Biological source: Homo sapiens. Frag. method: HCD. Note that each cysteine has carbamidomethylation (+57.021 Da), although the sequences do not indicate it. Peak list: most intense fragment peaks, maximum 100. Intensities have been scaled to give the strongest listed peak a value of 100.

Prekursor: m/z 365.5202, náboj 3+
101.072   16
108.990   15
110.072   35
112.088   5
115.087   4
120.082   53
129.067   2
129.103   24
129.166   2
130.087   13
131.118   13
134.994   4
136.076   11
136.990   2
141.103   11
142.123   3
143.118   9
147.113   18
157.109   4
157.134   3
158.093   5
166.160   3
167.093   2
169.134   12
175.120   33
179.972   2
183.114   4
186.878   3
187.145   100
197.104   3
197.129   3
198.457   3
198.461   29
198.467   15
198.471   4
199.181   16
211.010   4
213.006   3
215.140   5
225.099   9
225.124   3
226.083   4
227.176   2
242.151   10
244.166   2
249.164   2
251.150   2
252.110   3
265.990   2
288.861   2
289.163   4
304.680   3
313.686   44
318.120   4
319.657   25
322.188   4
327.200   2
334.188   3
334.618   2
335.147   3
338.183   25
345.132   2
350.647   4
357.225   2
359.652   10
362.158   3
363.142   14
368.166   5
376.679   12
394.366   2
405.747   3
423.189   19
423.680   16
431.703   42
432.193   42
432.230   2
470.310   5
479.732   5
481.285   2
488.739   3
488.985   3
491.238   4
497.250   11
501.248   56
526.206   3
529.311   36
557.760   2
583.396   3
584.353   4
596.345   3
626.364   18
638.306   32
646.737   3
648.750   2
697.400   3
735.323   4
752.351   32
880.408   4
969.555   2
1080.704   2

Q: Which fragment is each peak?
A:
- a2, 187.145
- y3, 501.248
- y6-NH3(2+), 432.193
- immonium H, 110.072
- y1, 175.120
- y5, 752.351
- y4, 638.306
- y4(2+), 319.657
- y2, 338.183
- immonium Q, 101.072
- y5(2+), 376.679
- y7(2+), 497.250
- immonium Y, 136.076
- internal-LQ, 242.151
- b2, 215.140
- y1-NH3, 158.093
- y5-NH3(2+), 368.166
- immonium R-NH3, 112.088
- y5-NH3, 735.323
- y6, 880.408
- y1-H2O, 157.109
- internal-NH, 252.110
- b2-H2O, 197.129
- y7-NH3(2+), 488.739

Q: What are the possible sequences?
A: TLQNHYYR - firm

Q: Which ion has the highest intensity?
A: m/z 187.145 corresponds to a2, i.e. the first 2 residues (TL), charge 1+, minus CO.

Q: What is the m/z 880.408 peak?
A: It is y6 at m/z 880.408: the last 6 residues (QNHYYR), charge 1+.